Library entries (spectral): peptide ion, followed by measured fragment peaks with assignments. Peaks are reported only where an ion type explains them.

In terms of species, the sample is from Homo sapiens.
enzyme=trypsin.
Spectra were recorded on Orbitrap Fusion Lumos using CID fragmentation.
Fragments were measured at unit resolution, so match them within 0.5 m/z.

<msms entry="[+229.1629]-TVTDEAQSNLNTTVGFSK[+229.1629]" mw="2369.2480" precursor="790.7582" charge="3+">
<masses>376.26 377.32 430.43 463.38 464.33 579.52 588.56 610.42 611.41 645.18 649.39 667.41 668.40 702.11 752.69 766.53 767.44 843.87 846.46 867.55 868.54 881.31 954.47 974.55 998.49 1065.62 1082.69 1288.69 1402.69</masses>
<heights>13 3 2 18 4 3 2 10 4 16 2 43 17 5 21 10 5 100 2 4 2 20 3 4 22 2 2 4 2</heights>
<label>"y1" "y1 M+1" "b2" "y2" "y2 M+1" "b9-H2O 2+" "b9 2+" "y3" "y3 M+1" "b10 2+" "y4-H2O" "y4" "y4 M+1" "b11 2+" "b12 2+" "y5" "y5 M+1" "b14-H2O 2+" "b6" "y6" "y6 M+1" "b15 2+" "b16 2+" "b7" "b17 2+" "y8-NH3" "y8" "b10" "b11"</label>
</msms>
Estimated confidence: 99%

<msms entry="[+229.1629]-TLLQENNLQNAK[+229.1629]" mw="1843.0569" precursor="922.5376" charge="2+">
<masses>331.20 376.29 377.32 444.30 447.31 557.38 558.30 561.35 685.36 686.32 689.37 796.52 802.48 803.46 814.55 815.54 914.42 1014.59 1030.49 1042.53 1155.60 1159.54 1270.66 1283.60 1287.66 1400.72 1468.66</masses>
<heights>10 31 8 18 9 33 10 26 28 14 22 17 15 9 36 24 100 10 20 13 18 17 10 11 20 9 8</heights>
<label>"b1" "y1" "y1 M+1" "b2" "y2" "b3" "b3 M+1" "y3" "b4" "b4 M+1" "y4" "b5-H2O" "y5" "y5 M+1" "b5" "b5 M+1" "p-NH3 2+" "a7" "y7" "b7" "b8" "y8" "y9-NH3" "b9" "y9" "y10" "b11"</label>
</msms>
Estimated confidence: 99%